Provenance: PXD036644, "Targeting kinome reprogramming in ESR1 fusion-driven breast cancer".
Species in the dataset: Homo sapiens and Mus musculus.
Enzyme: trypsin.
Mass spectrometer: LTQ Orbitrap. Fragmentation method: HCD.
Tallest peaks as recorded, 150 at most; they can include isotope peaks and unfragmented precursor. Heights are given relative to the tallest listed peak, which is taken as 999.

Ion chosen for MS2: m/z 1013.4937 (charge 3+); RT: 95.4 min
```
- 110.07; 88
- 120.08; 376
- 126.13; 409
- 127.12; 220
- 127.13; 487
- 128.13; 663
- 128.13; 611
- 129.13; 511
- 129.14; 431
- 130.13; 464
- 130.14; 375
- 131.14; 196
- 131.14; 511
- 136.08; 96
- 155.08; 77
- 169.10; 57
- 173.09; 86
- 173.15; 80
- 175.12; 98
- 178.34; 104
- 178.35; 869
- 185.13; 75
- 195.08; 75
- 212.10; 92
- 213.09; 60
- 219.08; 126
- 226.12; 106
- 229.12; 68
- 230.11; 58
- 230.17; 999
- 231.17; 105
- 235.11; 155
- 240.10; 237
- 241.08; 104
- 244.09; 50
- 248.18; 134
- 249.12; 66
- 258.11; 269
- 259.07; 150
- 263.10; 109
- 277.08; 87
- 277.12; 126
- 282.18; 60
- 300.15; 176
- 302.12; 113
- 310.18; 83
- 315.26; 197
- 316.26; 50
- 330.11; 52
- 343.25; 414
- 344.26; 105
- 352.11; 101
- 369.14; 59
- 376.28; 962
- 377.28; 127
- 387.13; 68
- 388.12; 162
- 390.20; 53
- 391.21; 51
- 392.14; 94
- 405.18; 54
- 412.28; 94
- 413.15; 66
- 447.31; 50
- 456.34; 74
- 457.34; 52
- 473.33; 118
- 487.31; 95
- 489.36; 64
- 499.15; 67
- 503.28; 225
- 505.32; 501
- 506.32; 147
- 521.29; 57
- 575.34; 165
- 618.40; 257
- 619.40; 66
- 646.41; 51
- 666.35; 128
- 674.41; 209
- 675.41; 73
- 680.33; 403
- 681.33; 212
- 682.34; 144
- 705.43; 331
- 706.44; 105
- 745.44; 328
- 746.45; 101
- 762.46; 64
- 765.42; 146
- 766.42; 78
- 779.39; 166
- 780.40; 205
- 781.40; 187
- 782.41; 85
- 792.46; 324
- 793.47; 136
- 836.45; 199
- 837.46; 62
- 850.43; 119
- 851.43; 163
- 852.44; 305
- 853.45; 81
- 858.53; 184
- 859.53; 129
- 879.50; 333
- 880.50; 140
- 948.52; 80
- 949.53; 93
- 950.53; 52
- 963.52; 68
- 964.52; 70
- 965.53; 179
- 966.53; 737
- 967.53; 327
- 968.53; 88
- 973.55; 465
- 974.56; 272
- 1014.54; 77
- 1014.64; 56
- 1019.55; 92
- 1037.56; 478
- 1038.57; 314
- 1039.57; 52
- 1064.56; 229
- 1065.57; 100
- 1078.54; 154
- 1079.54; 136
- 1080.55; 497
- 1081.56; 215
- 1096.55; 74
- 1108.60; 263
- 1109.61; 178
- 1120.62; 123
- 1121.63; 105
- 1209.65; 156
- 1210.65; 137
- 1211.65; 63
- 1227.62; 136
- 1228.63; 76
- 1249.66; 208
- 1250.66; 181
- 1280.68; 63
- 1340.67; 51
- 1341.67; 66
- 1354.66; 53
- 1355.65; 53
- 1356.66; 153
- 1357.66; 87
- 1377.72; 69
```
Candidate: [TMT6plex]-LC[Carbamidomethyl]YVALDFEQEMAMAASSSSLEK[TMT6plex] (confidence 90%)
Elemental formula: C126[13C]8H214N28[15N]2O43S3; Theoretical neutral mass: 3037.4852 Da; Precursor mass error: -8.5 ppm; Explained intensity: 56%; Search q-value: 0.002; Protein: POTE ankyrin domain family member I (POTEI, P0CG38); Protein's organism: Homo sapiens; Observed mass: 3037.459 Da
Peak annotations: 120.08 Imm-F | 126.13 tag reporter | 127.12 tag reporter | 127.13 tag reporter | 128.13 tag reporter | 128.13 tag reporter | 129.13 tag reporter | 129.14 tag reporter | 130.13 tag reporter | 130.14 tag reporter | 131.14 tag reporter | 131.14 tag reporter | 136.08 Imm-Y | 212.10 int AAS-H2O | 230.11 int AAS | 230.17 whole tag | 231.17 whole tag M+1 | 300.15 int ALD | 315.26 a1 | 316.26 a1 M+1 | 343.25 b1 | 344.26 b1 M+1 | 376.28 y1 | 377.28 y1 M+1 | 392.14 int DFE | 405.18 int FEQ | 487.31 y2-H2O | 503.28 b2 | 505.32 y2 | 506.32 y2 M+1 | 618.40 y3 | 619.40 y3 M+1 | 666.35 b3 | 705.43 y4 | 706.44 y4 M+1 | 765.42 b4 | 766.42 b4 M+1 | 792.46 y5 | 793.47 y5 M+1 | 836.45 b5 | 837.46 b5 M+1 | 879.50 y6 | 880.50 y6 M+1 | 948.52 y7-H2O | 949.53 b6 | 950.53 b6 M+1 | 966.53 y7 | 967.53 y7 M+1 | 968.53 y7 M+2 | 1019.55 y8-H2O | 1037.56 y8 | 1038.57 y8 M+1 | 1039.57 y8 M+2 | 1064.56 b7 | 1065.57 b7 M+1 | 1108.60 y9 | 1109.61 y9 M+1 | 1340.67 b9 | 1341.67 b9 M+1